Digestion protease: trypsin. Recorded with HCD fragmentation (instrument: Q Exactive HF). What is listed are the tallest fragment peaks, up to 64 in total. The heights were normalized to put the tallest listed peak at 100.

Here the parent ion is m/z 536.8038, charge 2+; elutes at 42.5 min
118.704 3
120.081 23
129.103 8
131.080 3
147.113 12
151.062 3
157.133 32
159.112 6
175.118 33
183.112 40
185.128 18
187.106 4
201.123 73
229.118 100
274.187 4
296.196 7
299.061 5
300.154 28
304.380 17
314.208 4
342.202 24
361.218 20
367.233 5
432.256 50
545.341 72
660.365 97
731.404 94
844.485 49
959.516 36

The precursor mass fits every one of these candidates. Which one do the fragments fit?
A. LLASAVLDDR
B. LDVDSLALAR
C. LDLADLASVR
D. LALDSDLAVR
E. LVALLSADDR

Selected: C, LDLADLASVR.

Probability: 99%
Annotation: 157.133 (int LA-CO), 159.112 (int SV-CO), 175.118 (y1), 185.128 (int LA), 187.106 (int SV), 201.123 (a2), 229.118 (b2), 274.187 (y2), 300.154 (int DLA), 314.208 (a3), 342.202 (b3), 361.218 (y3), 432.256 (y4), 545.341 (y5), 660.365 (y6), 731.404 (y7), 844.485 (y8), 959.516 (y9)